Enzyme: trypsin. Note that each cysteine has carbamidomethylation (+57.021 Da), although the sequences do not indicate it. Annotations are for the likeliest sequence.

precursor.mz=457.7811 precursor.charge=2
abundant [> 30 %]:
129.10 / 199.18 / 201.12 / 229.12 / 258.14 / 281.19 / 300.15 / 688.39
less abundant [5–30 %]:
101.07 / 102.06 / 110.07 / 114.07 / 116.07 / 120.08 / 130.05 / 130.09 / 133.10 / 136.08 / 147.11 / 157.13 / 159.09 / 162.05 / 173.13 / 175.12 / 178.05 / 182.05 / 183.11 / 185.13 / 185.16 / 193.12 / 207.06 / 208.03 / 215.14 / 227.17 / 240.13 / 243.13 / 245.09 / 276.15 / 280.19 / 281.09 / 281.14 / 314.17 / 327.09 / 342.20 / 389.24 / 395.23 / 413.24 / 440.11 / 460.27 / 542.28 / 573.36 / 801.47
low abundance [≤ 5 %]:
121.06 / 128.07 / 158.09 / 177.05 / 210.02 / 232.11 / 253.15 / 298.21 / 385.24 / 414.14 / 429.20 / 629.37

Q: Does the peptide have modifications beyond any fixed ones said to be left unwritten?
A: None.

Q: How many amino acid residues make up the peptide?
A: A total of 8 residues.

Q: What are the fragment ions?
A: 199.18 -> a2; 300.15 -> int. DLA; 688.39 -> y6; 258.14 -> y2-H2O; 129.10 -> y1-H2O; 147.11 -> y1; 276.15 -> y2; 389.24 -> y3; 460.27 -> y4; 413.24 -> int. LDLA; 130.09 -> y1-NH3; 342.20 -> b3; 573.36 -> y5; 801.47 -> y7; 227.17 -> b2; 102.06 -> E immonium; 314.17 -> int. ALE; 298.21 -> int. LAL

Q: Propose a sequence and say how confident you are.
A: LLDLALEK (prob. 99%)

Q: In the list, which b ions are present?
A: b2 and b3.

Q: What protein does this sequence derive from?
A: Alpha-amylase (Amy1, A0A8I5ZY75), residues 203 to 210 (not unique: other genes encoding it, 1).

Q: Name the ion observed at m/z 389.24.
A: The ion at m/z 389.24 is y3, corresponding to the last 3 residues (LEK), charge 1+.

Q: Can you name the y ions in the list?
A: y1, y2, y3, y4, y5, y6 and y7.